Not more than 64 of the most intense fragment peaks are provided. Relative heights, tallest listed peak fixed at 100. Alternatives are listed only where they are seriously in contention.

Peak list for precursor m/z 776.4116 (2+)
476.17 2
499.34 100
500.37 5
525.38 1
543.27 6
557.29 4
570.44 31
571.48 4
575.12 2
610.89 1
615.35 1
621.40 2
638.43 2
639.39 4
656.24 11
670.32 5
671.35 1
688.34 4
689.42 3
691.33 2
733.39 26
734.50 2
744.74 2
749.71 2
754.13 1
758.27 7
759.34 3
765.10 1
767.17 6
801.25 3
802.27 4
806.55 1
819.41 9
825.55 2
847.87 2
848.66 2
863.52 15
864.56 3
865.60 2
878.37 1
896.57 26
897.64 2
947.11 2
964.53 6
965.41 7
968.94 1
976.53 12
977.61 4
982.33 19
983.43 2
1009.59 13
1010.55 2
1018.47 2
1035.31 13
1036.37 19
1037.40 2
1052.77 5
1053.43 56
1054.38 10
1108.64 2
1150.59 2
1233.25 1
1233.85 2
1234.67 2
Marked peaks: 499.34 = y4, 570.44 = y5 +A, 733.39 = y6 +Y, 896.57 = y7 +Y, 1009.59 = y8 +L, 1108.64 = y9 +V, 543.27 = b5, 656.24 = b6 +L, 819.41 = b7 +Y, 982.33 = b8 +Y, 1053.43 = b9 +A, 1150.59 = b10 +P, 638.43 = b6-H2O, 639.39 = b6-NH3, 802.27 = b7-NH3, 964.53 = b8-H2O, 965.41 = b8-NH3, 1036.37 = b9-NH3, 500.37 = y4 13C, 571.48 = y5 13C, 734.50 = y6 13C, 897.64 = y7 13C, 983.43 = b8 13C, 1010.55 = y8 13C, 1037.40 = b9-NH3 13C, 1054.38 = b9 13C
Match: TNLDVLYYAPVQR 99%
Modified residues: none
Intensity explained: 75%
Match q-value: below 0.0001

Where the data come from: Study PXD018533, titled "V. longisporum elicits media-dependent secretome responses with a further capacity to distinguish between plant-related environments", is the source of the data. Sample origin: Verticillium longisporum. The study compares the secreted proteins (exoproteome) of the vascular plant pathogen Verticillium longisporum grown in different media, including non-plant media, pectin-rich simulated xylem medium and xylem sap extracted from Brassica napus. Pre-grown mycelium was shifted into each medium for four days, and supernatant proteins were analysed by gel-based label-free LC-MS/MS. Sample conditions: strain: Vl43; material: culture supernatant (exoproteome); medium: simulated xylem medium; time: 4 days in test medium after 4 days pre-culture. The protease used was trypsin. Instrument = LTQ Orbitrap Velos; fragmentation = CID. Fragment masses are of low resolution, good to about 0.5 m/z.